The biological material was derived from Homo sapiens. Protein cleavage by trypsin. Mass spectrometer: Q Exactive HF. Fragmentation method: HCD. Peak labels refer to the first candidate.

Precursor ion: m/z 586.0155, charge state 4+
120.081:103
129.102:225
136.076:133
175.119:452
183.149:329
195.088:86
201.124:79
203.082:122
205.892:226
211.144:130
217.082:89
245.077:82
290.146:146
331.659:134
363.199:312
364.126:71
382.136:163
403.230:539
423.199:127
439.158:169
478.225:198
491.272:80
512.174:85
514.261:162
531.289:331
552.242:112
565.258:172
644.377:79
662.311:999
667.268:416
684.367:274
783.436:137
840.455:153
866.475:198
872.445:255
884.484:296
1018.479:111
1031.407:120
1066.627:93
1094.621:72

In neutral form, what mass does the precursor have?
2340.033 Da, from (m/z − 1.00728) × 4.

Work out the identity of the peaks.
175.119: y1; 290.146: y2; 403.230: y3; 531.289: y4; 644.377: y5; 1018.479: y9; 245.077: b2; 382.136: b3; 439.158: b4; 552.242: b5; 667.268: b6; 514.261: y4-NH3; 364.126: b3-H2O; 217.082: a2; 423.199: int. HGID; 136.076: imm Y

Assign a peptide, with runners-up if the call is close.
- DEHGIDPTGTYHGDSDLQLDR (99%)

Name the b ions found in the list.
b2, b3, b4, b5 and b6.

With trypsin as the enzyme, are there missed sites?
Zero missed sites.

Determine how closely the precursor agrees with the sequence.
Theoretical m/z = 586.0136, thus error = +3.2 ppm.

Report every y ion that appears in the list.
y1, y2, y3, y4, y5 and y9.